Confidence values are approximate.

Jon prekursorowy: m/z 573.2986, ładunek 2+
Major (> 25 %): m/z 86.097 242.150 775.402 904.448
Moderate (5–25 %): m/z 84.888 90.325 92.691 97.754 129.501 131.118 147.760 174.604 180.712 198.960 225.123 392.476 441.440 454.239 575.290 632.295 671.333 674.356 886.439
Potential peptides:
1. LQETVNASQR	high, 90%
Molecular formula: C46H80N16O18
Theoretical neutral mass: 1144.5836 Da
Precursor mass error: -0.9 ppm
Intensity explained: 72%
Cleavages seen: 4 of 9
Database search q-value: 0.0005
Source protein: Pectin or pectate lyase-like protein Polysaccharide lyase family 1 (Fjoh_4098, A5FCG0)
Observed mass: 1144.583 Da
Assigned peaks: Imm-L/I at 86.097 | b2-NH3 at 225.123 | b2 at 242.150 | y5 at 575.290 | y6 at 674.356 | y7 at 775.402 | y8-H2O at 886.439 | y8 at 904.448

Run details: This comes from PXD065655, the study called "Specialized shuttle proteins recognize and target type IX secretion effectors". The sample was prepared from Flavobacterium johnsoniae. Sample conditions: strain: CJ1827 (streptomycin-resistant derivative of ATCC 17061); material: cell lysate; medium: Casitone Yeast Extract (CYE); extract: anti-GFP co-immunoprecipitation after DSSO cross-linking. Proteolytic enzyme: trypsin. Instrument | Q Exactive Plus. Multiply charged fragments may be listed at their singly charged m/z, since the data were charge-deconvoluted.